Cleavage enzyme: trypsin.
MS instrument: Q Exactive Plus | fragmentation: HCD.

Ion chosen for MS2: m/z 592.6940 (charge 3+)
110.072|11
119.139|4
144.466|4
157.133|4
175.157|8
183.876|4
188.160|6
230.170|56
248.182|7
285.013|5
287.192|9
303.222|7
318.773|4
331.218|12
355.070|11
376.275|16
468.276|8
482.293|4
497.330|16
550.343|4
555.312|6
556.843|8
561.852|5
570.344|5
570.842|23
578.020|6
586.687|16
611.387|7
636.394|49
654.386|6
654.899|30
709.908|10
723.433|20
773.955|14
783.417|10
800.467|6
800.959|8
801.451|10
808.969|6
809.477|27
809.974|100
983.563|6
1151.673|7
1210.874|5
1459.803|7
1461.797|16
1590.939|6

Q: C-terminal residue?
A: K, lysine.

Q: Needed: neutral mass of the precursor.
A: With 1.00728 as the proton mass, (m/z − 1.00728) × 3 = 1775.060 Da.

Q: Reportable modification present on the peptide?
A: Yes, the peptide bears a TMT 6/10/11-plex tag on the N-terminus, a TMT 6/10/11-plex tag on K6 and a TMT 6/10/11-plex tag on K9.

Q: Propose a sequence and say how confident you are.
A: {"(tmt)-THSVEK(tmt)PYK(tmt)": "99%"}

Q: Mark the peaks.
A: imm. H 110.072 | intact tag 230.170 | a1 303.222 | b1 331.218 | y1 376.275 | b2 468.276 | y4++ 497.330 | b3 555.312 | y5++ 561.852 | b6++ 570.842 | prec-H2O+++ 586.687 | y6++ 611.387 | y3 636.394 | b4 654.386 | y7++ 654.899 | y8++ 723.433 | b5 783.417

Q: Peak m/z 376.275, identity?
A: The annotation at m/z 376.275 is y1, which stands for the last residue (K), charge 1+.

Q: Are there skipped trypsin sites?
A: Missed cleavages: none.

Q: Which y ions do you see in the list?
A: y1, y3, y4, y5, y6, y7 and y8.